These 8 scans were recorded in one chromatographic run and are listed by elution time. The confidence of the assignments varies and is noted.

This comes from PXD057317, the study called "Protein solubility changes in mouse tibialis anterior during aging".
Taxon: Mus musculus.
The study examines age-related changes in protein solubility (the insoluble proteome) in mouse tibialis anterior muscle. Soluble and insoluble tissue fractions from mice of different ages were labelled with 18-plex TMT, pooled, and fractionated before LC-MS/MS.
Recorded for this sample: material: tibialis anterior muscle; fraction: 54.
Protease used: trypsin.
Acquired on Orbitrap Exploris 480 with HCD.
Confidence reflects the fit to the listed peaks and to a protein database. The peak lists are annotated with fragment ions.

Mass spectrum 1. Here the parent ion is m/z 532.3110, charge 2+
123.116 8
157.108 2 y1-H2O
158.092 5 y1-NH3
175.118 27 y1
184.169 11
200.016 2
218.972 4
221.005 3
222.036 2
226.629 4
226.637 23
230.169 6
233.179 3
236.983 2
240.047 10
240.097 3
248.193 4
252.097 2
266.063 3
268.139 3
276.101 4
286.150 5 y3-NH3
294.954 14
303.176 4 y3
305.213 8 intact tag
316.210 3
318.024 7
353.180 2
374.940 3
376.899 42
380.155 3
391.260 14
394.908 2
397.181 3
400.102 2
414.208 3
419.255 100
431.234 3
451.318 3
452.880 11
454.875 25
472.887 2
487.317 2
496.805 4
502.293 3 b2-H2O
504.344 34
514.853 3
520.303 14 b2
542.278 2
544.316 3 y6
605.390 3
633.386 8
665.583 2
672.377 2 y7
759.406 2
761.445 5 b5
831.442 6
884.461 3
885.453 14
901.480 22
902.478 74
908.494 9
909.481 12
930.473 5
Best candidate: [TMTpro]-SQGALAGR (confidence 0.90)
Theoretical neutral mass: 1062.6106 Da | Cleavages seen: 4 of 7

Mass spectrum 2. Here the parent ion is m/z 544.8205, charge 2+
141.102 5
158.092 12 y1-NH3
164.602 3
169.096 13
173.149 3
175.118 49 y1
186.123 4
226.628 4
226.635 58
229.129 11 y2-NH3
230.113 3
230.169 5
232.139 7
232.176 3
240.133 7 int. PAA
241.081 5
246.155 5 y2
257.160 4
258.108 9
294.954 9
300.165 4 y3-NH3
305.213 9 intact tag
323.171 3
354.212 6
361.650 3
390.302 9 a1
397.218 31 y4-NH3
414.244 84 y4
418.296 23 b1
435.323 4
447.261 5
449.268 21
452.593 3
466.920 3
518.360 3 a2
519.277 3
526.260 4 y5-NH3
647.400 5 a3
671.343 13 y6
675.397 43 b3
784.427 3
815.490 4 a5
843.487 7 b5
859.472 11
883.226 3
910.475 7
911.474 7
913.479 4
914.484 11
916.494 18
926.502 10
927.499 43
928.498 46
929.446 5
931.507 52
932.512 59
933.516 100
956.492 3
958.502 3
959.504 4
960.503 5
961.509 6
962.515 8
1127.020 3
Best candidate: [TMTpro]-LQEPAAR (confidence 0.70); something else (confidence 0.30)

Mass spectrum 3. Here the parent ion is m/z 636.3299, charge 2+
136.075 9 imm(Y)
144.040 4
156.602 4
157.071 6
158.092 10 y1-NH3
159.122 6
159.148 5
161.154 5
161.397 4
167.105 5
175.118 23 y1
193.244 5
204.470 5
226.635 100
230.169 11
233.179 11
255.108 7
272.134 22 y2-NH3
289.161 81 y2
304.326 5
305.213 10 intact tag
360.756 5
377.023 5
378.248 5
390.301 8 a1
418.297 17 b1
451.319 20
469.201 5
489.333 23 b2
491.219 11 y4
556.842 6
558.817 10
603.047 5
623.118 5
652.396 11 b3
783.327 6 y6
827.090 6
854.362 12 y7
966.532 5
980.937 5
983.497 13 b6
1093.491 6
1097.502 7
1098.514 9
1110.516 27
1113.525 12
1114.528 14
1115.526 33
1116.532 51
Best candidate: [TMTpro]-LAYESDNR (confidence 0.95)
Theoretical neutral mass: 1270.6478 Da | Cleavages seen: 6 of 7

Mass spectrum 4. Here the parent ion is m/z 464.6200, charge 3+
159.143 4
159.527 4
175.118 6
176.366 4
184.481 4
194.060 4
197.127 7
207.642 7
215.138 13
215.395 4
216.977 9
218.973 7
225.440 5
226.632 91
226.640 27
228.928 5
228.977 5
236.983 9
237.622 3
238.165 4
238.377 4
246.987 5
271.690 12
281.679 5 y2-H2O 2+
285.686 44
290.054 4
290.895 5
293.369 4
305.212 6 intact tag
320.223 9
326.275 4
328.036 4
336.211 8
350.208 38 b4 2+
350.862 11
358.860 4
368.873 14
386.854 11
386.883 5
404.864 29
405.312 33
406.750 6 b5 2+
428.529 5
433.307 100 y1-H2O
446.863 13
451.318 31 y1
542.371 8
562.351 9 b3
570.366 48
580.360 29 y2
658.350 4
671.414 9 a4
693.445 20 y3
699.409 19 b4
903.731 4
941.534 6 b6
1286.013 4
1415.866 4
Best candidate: [TMTpro]-TVGHLEK[TMTpro] (confidence 0.75); something else (confidence 0.25)

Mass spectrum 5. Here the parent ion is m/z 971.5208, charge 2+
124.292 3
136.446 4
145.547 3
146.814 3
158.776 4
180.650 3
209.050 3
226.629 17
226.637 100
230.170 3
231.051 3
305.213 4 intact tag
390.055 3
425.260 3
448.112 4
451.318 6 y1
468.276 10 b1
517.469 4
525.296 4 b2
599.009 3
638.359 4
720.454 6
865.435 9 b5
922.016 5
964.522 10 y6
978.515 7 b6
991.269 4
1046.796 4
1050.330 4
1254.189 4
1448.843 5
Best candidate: [TMTpro]-YGPNELPTEEGK[TMTpro] (confidence 0.90)
Theoretical neutral mass: 1941.0341 Da | Cleavages seen: 5 of 11

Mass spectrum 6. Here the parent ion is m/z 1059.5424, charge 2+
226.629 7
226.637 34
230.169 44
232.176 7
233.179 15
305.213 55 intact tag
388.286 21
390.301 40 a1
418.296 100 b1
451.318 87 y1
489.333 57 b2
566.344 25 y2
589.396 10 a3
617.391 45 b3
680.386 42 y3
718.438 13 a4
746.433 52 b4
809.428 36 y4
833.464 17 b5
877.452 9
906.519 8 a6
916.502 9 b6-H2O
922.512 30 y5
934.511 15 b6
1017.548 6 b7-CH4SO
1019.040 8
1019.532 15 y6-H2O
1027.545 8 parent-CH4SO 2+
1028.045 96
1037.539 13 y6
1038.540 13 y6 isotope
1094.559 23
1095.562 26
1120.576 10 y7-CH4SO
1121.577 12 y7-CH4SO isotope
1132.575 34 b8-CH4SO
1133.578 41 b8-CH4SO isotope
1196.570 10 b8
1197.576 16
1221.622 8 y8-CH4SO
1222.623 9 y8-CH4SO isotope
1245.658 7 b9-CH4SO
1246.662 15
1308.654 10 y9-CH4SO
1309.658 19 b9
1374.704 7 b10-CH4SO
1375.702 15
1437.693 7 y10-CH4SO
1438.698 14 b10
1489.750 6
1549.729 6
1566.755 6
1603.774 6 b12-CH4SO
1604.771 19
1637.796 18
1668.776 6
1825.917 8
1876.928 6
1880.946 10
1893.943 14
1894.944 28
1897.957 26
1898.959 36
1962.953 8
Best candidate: [TMTpro]-LAQESTM[Oxidation]DIENDK[TMTpro] (confidence 0.99)
Theoretical neutral mass: 2117.0807 Da | Cleavages seen: 12 of 12

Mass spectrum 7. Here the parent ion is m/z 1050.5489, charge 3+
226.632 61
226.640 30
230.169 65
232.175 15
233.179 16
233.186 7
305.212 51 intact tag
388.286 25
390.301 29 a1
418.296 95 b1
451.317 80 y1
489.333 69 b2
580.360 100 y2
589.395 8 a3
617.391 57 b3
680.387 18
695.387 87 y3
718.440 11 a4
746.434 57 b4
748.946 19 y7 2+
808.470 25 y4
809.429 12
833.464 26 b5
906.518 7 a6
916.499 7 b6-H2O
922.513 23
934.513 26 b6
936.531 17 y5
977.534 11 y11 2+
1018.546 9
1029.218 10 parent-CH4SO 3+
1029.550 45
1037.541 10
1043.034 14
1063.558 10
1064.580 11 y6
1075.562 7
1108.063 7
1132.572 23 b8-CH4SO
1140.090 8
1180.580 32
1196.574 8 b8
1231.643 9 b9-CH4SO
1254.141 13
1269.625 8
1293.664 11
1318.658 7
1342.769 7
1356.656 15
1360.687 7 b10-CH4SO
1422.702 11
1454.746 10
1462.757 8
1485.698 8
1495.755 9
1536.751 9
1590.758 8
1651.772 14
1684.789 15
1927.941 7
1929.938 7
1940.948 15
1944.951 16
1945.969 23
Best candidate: [TMTpro]-LAQESTM[Oxidation]DVENDK[TMTpro]QQLDEK[TMTpro] (confidence 0.99)
Theoretical neutral mass: 3148.6380 Da | Cleavages seen: 14 of 18

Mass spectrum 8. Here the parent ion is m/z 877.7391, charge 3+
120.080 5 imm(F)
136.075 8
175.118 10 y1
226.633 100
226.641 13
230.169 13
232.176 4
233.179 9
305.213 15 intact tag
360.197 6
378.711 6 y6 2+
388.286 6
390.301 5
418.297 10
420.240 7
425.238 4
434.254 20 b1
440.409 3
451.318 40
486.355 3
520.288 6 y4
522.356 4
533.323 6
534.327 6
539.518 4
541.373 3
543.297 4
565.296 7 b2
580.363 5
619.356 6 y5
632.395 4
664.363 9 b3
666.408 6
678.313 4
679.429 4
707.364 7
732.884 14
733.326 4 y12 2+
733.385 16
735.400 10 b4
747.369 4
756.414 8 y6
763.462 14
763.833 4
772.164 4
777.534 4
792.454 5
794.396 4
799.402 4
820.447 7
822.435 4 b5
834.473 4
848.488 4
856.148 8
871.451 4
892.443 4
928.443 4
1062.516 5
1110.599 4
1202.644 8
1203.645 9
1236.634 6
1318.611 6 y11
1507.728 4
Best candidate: [TMTpro]-EMVASSQEM[Oxidation]GQDFDHVTMLR (confidence 0.99)
Theoretical neutral mass: 2630.2099 Da | Cleavages seen: 11 of 19